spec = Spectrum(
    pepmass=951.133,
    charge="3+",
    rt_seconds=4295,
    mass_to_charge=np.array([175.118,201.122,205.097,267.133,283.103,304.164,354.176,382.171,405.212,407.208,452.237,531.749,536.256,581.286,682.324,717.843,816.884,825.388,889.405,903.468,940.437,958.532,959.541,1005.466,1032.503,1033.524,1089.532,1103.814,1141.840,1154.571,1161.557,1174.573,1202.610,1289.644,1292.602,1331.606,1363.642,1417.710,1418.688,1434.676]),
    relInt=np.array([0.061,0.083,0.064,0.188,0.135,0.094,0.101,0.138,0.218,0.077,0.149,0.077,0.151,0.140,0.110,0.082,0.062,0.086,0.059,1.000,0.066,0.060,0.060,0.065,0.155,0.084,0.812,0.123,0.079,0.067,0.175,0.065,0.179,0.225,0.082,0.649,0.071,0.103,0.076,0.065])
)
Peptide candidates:
* GHQVNPGESVGVMAAQSIGEPGTQLTMR (confidence 99%)
PTMs: none | Intensity explained: 63% | Cleavages seen: 14 of 27 | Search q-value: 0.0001 | Measured neutral mass: 2850.377 Da | Order not fixed by the main ion series: G1-N5, P6-V10, P21-L25, T26-M27
Annotated peaks: y1+ = 175.118; int. SI = 201.122; y3+ = 407.208; y8++ = 452.237; b11++ = 531.749; b5+ = 536.256; b12++ = 581.286; b14++ = 682.324; b15++ = 717.843; b17-NH3++ = 816.884; b17++ = 825.388; y8+ = 903.468; b10+ = 1005.466; y9+ = 1032.503; y10+ = 1089.532; b12+ = 1161.557; y11+ = 1202.610; y12+ = 1289.644; b13+ = 1292.602; b14+ = 1363.642; y13+ = 1417.710; b15+ = 1434.676

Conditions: Digested with trypsin. Run on LTQ Orbitrap, fragmented with HCD.